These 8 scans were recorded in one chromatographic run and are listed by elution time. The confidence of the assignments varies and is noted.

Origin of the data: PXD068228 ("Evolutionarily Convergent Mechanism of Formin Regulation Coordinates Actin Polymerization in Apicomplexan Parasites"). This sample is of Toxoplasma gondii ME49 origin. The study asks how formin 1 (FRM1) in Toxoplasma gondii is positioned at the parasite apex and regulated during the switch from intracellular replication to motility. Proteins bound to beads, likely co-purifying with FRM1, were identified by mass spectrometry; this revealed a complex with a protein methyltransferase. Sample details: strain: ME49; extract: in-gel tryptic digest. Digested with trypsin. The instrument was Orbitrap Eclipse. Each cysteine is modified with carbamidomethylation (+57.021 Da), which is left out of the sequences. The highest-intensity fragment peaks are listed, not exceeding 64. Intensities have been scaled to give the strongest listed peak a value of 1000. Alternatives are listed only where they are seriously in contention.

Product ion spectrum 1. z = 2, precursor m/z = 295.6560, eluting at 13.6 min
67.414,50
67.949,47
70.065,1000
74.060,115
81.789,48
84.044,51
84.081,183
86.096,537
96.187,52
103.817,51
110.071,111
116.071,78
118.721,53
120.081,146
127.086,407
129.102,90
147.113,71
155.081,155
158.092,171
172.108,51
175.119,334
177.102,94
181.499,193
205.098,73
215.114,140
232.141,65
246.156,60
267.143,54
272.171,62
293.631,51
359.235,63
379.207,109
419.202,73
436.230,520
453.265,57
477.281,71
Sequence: unidentified
Neutral mass: 589.297 Da

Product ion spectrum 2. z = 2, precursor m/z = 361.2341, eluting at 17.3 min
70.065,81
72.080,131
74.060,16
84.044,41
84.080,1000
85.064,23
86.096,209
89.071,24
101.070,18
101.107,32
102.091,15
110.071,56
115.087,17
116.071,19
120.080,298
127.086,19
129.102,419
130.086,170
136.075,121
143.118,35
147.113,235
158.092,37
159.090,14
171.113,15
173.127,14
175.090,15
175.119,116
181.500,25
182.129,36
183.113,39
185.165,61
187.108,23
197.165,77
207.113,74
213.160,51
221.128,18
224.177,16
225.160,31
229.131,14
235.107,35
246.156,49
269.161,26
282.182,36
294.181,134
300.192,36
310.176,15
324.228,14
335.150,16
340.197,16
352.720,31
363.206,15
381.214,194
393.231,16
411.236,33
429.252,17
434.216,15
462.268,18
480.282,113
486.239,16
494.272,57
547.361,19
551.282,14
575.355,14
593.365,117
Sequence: no reliable match
Neutral mass: 720.454 Da

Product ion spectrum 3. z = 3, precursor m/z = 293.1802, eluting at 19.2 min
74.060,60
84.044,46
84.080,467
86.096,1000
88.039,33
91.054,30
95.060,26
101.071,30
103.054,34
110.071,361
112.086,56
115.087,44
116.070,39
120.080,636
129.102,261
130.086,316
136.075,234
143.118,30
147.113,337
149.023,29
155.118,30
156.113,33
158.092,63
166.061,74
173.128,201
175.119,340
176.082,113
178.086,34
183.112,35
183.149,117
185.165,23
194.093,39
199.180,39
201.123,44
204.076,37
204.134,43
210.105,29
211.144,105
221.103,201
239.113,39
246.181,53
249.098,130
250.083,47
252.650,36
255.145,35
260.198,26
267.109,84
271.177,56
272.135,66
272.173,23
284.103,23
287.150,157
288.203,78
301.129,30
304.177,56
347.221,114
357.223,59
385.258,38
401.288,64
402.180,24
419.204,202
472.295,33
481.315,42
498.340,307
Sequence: IEHPLLR
Assignment confidence: 40%
Next best: RSLFGLGK [25%]; other [35%]
More than one peptide fits the precursor and some of the fragments.
Neutral mass: 876.519 Da
Ion assignments (top candidate): 175.119 (y1) | 288.203 (y2) | 401.288 (y3) | 498.340 (y4) | 158.092 (y1-NH3) | 271.177 (y2-NH3) | 481.315 (y4-NH3) | 84.044 (immonium E-H2O) | 86.096 (immonium L/I) | 110.071 (immonium H) | 112.086 (immonium R-NH3)

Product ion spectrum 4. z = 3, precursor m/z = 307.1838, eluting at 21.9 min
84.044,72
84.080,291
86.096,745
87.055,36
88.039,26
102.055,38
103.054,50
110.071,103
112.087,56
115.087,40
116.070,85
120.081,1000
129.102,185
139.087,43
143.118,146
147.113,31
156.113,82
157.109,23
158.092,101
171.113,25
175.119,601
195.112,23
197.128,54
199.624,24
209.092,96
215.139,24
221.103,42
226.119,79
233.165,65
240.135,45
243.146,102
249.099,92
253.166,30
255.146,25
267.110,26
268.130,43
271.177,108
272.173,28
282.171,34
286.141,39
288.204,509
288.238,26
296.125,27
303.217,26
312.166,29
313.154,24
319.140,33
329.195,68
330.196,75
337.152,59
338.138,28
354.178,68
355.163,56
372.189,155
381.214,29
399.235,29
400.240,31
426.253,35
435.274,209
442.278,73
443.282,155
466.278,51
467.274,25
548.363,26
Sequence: no reliable match
Neutral mass: 918.530 Da

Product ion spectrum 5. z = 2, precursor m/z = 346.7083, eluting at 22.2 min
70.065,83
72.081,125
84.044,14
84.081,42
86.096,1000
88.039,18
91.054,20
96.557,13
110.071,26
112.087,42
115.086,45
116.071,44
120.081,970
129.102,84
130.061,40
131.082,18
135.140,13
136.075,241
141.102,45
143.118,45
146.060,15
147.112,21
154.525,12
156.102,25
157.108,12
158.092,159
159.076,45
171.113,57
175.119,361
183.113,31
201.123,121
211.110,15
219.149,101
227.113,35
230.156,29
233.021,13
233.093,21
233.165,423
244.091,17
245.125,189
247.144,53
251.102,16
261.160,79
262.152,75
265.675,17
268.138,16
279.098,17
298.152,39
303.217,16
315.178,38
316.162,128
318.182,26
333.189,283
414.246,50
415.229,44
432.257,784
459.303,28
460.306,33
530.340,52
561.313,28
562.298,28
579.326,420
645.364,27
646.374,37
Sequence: not identified
Neutral mass: 691.402 Da

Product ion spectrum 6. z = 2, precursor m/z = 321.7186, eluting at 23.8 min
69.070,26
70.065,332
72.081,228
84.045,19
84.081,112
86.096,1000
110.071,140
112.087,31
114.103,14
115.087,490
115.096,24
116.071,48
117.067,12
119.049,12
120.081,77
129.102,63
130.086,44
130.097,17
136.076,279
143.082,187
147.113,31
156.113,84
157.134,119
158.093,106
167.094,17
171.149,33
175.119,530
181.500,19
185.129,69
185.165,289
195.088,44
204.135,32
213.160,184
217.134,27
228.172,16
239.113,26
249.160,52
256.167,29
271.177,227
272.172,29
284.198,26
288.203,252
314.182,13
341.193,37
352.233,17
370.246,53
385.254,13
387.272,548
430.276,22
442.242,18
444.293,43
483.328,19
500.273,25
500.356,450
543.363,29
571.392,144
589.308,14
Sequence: no confident match
Neutral mass: 641.423 Da

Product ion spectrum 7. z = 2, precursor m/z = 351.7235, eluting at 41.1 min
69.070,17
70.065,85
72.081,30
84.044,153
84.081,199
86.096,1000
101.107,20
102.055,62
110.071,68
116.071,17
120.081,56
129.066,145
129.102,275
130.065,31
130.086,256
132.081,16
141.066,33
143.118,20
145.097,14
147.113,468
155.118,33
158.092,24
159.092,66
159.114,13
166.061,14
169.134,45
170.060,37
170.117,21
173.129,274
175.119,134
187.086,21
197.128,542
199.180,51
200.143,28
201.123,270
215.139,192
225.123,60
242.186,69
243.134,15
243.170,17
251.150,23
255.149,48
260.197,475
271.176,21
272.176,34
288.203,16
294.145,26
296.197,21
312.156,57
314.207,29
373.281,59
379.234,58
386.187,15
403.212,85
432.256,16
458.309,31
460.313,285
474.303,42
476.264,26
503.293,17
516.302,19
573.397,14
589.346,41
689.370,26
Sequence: none found
Neutral mass: 701.432 Da

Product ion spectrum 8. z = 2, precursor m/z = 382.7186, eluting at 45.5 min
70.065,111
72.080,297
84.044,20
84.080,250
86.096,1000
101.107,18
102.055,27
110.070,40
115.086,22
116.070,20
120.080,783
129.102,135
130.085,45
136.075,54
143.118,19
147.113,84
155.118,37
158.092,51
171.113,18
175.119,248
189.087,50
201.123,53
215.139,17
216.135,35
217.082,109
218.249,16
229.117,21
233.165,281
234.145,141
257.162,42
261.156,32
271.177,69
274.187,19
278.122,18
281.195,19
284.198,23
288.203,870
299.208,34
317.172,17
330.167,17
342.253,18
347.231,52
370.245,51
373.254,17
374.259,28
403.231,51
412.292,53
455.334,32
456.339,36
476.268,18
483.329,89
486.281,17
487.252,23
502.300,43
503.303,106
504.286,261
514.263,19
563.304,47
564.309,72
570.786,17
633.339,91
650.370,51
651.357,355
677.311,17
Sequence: none found
Neutral mass: 763.423 Da